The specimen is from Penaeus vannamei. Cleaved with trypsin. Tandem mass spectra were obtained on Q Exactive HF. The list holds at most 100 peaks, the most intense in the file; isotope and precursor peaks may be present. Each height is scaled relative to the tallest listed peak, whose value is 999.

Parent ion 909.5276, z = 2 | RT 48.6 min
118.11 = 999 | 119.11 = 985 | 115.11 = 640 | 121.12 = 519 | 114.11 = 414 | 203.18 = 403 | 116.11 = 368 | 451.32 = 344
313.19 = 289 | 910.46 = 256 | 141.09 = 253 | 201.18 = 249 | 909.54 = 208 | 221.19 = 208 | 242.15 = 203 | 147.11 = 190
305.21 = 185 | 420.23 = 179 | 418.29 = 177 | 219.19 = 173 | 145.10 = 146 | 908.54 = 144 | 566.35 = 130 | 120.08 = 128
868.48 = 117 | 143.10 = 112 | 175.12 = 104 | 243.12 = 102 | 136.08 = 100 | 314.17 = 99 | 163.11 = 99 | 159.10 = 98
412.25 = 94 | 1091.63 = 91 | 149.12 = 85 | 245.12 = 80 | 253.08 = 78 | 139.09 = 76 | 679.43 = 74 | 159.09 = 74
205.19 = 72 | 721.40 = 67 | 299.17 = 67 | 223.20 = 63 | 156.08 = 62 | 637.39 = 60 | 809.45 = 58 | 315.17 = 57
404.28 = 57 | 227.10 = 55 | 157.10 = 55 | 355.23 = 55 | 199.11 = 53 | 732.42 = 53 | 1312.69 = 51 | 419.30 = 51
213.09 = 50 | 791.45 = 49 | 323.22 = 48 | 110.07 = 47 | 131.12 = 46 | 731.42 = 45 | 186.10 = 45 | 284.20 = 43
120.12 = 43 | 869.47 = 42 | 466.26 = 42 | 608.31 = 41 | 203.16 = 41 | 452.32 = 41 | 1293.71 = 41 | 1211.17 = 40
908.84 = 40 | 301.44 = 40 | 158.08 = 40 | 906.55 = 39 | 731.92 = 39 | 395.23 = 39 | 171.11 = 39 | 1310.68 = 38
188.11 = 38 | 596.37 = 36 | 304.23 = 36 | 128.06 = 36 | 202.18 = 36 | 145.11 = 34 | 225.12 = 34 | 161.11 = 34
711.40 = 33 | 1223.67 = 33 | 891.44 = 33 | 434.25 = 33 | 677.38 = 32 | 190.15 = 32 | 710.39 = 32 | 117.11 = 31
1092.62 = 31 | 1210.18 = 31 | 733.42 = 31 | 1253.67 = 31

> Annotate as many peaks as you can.
451.32  y1
566.35  y2
679.43  y3
906.55  y5
1091.63  y7
1293.71  y9
242.15  b2
313.19  b3
412.25  b4
596.37  b6
225.12  b2-17
395.23  b4-17
710.39  b7-17
284.20  internal AVL
299.17  internal QAV
355.23  internal AVLA
114.11  reporter ion
115.11  reporter ion
116.11  reporter ion
117.11  reporter ion
118.11  reporter ion
119.11  reporter ion
120.12  reporter ion
121.12  reporter ion
452.32  y1 isotope

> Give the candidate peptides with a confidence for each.
IQAVLAMGQNLIDK(+304.21) (prob. 0.99)

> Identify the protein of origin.
Spectrin alpha chain (C7M84_018870, A0A3R7LUE4), residues 1554 to 1567.

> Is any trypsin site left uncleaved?
Missed sites: 0.

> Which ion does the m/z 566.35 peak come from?
m/z 566.35 is y2: the last 2 residues (DK), charge 1+.

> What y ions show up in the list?
y1, y2, y3, y5, y7 and y9.